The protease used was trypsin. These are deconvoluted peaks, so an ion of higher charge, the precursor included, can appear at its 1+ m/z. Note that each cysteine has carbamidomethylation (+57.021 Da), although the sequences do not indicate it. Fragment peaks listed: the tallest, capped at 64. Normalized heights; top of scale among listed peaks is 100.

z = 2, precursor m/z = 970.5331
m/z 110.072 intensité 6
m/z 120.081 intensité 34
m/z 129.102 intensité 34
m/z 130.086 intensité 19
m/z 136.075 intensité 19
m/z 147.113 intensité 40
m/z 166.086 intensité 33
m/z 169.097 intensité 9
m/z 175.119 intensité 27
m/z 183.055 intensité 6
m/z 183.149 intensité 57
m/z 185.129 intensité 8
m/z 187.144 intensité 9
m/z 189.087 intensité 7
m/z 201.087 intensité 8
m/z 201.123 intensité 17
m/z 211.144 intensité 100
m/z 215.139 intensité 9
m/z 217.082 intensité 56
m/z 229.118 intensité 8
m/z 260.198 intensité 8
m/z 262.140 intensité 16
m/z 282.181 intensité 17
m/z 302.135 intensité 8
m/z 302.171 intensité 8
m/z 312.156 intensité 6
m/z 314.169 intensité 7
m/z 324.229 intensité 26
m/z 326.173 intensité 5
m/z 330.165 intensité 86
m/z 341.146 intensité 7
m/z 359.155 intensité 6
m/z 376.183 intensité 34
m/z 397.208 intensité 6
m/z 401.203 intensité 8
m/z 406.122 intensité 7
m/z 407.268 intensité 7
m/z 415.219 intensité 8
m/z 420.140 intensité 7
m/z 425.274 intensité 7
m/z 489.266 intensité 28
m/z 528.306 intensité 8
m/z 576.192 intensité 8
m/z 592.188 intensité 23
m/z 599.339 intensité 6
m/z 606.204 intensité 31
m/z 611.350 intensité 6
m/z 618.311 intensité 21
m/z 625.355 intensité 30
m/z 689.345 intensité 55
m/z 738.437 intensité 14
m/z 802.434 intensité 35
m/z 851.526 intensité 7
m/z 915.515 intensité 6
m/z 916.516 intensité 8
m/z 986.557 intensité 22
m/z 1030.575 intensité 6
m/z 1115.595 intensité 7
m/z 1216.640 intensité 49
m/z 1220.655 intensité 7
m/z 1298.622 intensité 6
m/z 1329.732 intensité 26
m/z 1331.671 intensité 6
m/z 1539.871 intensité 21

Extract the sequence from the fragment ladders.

Precursor neutral mass is 1939.052 Da (m/z 970.5331, charge state 2+).

For the y series, read from the C-terminus and start from water plus a proton (19.018):
y1 147.113: +128.095 = K
y2 262.140: +115.027 = D
y3 376.183: +114.043 = N
y4 489.266: +113.083 = L/I
y5 618.311: +129.045 = E
y6 689.345: +71.034 = A
y7 802.434: +113.089 = L/I
y8 915.515: +113.081 = L/I
y9 986.557: +71.042 = A
y10 1115.595: +129.038 = E
y11 1216.640: +101.045 = T
y12 1329.732: +113.092 = L/I
y14 1539.871: +210.139 = possibly L/I + P
How far from the last y ion to MH+? 400.19 = residues left unassigned

b ladder, read from the N-terminal end, beginning with a proton (1.007):
b2 217.082: +216.075 = possibly D + T, or E + S
b3 330.165: +113.083 = L/I
b4 401.203: +71.038 = A

That gives [216.075 Da]LA[210.139 Da]LTEALLAELNDK; these steps do not settle the rest. Any L could be I.

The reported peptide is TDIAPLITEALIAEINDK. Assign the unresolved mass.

216.075 Da is TD, whose residues add up to 216.075.
210.139 Da is PL, whose residues add up to 210.137.
Peptide mass: 1939.051 Da (calculated).

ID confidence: almost certain
Fragment assignments:
129.102  y1-H2O
130.086  y1-NH3
147.113  y1
169.097  int(AP)
183.149  int(PL-CO)
185.129  int(IA)
187.144  int(IT-CO)
189.087  a2
201.087  int(EA)
201.123  int(DI-CO)
211.144  int(PL)
215.139  int(IT)
217.082  b2
229.118  int(DI)
262.140  y2
282.181  int(IAP)
302.135  int(TEA)
302.171  a3
312.156  b3-H2O
314.169  int(EAL)
324.229  int(PLI)
330.165  b3
359.155  y3-NH3
376.183  y3
397.208  int(DIAP)
401.203  b4
415.219  int(ITEA)
425.274  int(PLIT)
489.266  y4
618.311  y5
625.355  int(PLITEA)
689.345  y6
802.434  y7
915.515  y8
986.557  y9
1115.595  y10
1216.640  y11
1329.732  y12
1539.871  y14